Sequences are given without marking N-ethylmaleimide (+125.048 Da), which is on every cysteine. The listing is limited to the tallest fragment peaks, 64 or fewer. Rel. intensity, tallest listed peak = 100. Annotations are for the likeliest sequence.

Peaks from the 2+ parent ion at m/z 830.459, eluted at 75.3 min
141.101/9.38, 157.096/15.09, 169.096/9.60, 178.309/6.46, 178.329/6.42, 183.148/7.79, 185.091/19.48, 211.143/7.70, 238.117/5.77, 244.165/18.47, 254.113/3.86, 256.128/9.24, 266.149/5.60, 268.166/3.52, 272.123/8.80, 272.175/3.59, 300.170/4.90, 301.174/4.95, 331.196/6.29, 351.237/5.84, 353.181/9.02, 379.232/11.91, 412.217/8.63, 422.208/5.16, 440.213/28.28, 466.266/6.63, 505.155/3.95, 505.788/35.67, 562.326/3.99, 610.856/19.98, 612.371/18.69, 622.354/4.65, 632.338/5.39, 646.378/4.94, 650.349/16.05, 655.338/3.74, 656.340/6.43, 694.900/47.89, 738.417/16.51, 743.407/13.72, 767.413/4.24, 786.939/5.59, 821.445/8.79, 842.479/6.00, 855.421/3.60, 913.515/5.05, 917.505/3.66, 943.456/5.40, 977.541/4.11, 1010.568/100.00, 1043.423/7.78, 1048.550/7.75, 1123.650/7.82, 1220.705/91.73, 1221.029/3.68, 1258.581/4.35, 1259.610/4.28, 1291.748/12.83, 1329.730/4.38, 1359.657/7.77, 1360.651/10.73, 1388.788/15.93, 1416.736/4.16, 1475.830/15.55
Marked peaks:
ion	m/z
y2 +PK	244.17
y3 +S	331.20
y6 +PAL	612.37
y7 +M	743.41
y8 +V	842.48
y9 +A	913.52
y10 +P	1010.57
y10²⁺	505.79
y11 +L	1123.65
y11²⁺	562.33
y12 +P	1220.71
y12²⁺	610.86
y13 +A	1291.75
y13²⁺	646.38
y14 +P	1388.79
y14²⁺	694.90
y15 +S	1475.83
y15²⁺	738.42
y16²⁺ +P	786.94
b2 +SP	185.09
b3 +S	272.12
b5 +PA	440.21
b7 +PL	650.35
b10 +PAV	917.51
b11 +M	1048.55
b14 +PAL	1329.73
b3-H2O	254.11
b7-H2O	632.34
a2	157.10
a5	412.22
a7	622.35
parent-H2O²⁺	821.45
int. PA-CO	141.10
int. PA	169.10
int. PL-CO	183.15
int. PL	211.14
int. SPA-H2O	238.12
int. SPA	256.13
int. PAP	266.15
int. PAV	268.17
int. PSPA	353.18
int. PAPL	379.23
int. PALSP	466.27
Possible peptides:
1. SPSPAPLPAVMPALSPK: 0.99
Mods: none | Calculated mass: 1658.9066 Da | Precursor neutral mass: 1658.903 Da

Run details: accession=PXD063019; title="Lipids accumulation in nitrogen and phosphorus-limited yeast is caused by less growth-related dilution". The study covers Yarrowia lipolytica and Rhodotorula toruloides. Sample conditions: strain: IFO0880; material: cells; method: label-free data-dependent acquisition, Orbitrap Fusion Lumos. The enzyme used for digestion was trypsin. Dissociation method: HCD.